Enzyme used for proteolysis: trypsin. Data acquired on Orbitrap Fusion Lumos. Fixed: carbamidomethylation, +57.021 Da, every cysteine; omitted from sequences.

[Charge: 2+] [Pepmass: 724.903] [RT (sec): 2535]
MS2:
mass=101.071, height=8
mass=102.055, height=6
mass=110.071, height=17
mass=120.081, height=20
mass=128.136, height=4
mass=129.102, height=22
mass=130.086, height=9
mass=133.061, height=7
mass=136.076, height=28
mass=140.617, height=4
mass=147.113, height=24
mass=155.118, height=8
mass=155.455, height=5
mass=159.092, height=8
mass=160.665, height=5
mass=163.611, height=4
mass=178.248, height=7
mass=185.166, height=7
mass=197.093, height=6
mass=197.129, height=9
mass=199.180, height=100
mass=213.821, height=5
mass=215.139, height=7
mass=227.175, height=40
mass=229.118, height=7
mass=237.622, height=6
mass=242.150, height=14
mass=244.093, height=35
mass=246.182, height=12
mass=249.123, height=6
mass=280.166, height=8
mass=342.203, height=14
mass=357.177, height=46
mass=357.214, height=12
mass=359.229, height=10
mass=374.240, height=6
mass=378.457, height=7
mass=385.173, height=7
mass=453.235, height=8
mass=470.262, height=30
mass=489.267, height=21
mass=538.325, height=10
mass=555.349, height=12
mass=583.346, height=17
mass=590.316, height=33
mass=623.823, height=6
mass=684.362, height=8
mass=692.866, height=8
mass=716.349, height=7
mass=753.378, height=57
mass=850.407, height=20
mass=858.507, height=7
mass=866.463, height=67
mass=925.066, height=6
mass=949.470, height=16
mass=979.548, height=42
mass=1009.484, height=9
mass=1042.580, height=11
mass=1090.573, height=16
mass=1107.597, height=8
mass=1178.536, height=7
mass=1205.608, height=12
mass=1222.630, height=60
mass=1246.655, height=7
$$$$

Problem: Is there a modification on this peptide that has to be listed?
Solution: None to report.

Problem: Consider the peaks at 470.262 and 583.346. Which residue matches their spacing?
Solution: It works out to 113.084, which fits leucine or isoleucine (L/I) (residue mass 113.084).

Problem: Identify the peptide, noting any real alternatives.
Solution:
1. LIDQLLYTDQVK	99%

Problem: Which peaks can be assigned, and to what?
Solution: 101.071 imm Q, 129.102 y1-H2O, 130.086 y1-NH3, 136.076 imm Y, 147.113 y1, 199.180 a2, 227.175 b2, 229.118 int ID, 242.150 int QL, 244.093 int DQ, 246.182 y2, 342.203 b3, 357.177 int IDQ, 357.214 y3-NH3, 374.240 y3, 453.235 b4-NH3, 470.262 b4, 489.267 y4, 555.349 a5, 583.346 b5, 590.316 y5, 753.378 y6, 866.463 y7, 979.548 y8, 1090.573 y9-NH3, 1107.597 y9, 1205.608 y10-NH3, 1222.630 y10

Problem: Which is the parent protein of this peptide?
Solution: Signal peptide peptidase SppA (sppA, A0A2A6EEE4), residues 257 to 268.